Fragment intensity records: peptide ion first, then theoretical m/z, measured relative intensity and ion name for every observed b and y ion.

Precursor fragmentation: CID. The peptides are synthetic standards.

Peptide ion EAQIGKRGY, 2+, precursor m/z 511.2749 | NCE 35
182.081 8 y1
201.087 5 b2
329.146 28 b3
347.206 5 y6++
392.227 8 b7++
395.204 21 y3
411.235 36 y7++
420.738 31 b8++
442.230 8 b4
446.754 49 y8++
499.251 5 b5
523.299 10 y4
580.320 100 y5
693.404 36 y6
821.463 13 y7
840.469 5 b8

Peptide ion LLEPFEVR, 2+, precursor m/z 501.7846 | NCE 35
175.119 3 y1
227.175 45 b2
274.187 11 y2
275.653 3 y4++
324.179 3 y5++
356.218 34 b3
388.701 16 y6++
403.230 2 y3
445.243 2 y7++
550.298 2 y4
647.351 100 y5
729.382 3 b6
776.394 72 y6
889.478 2 y7

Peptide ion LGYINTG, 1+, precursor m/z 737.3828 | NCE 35
291.130 5 y3
334.176 64 b3
404.214 11 y4
447.260 72 b4
561.303 77 b5
567.277 16 y5
624.299 4 y6
662.351 100 b6

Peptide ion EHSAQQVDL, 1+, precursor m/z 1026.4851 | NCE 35
354.141 1 b3
425.178 3 b4
474.256 2 y4
553.237 11 b5
602.314 10 y5
673.352 6 y6
681.295 37 b6
760.384 13 y7
780.363 100 b7
895.390 46 b8
897.442 7 y8

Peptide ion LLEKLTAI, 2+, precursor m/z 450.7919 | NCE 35
132.102 12 y1
203.139 6 y2
227.175 21 b2
304.187 9 y3
356.218 3 b3
385.245 94 b7++
394.250 15 y7++
417.271 3 y4
484.313 9 b4
545.366 6 y5
597.397 21 b5
674.408 65 y6
698.445 9 b6
769.482 100 b7
787.492 9 y7

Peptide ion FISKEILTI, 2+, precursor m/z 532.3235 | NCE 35
233.150 84 y2
261.160 98 b2
346.234 19 y3
348.192 2 b3
402.247 34 y7++
416.252 2 b7++
458.789 7 y8++
466.776 33 b8++
476.287 7 b4
605.329 2 b5
716.455 2 y6
718.413 19 b6
803.487 100 y7
831.497 45 b7
916.571 2 y8
932.545 26 b8

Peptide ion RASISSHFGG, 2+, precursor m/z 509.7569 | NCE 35
228.146 3 b2
258.150 1 b5++
280.129 13 y3
301.666 2 b6++
315.178 1 b3
352.672 2 y7++
370.196 80 b7++
396.188 2 y8++
417.188 7 y4
428.262 6 b4
431.706 14 y9++
443.730 100 b8++
472.241 40 b9++
504.220 2 y5
515.294 3 b5
591.252 3 y6
602.326 20 b6
704.336 2 y7
739.385 66 b7
791.368 6 y8
862.405 2 y9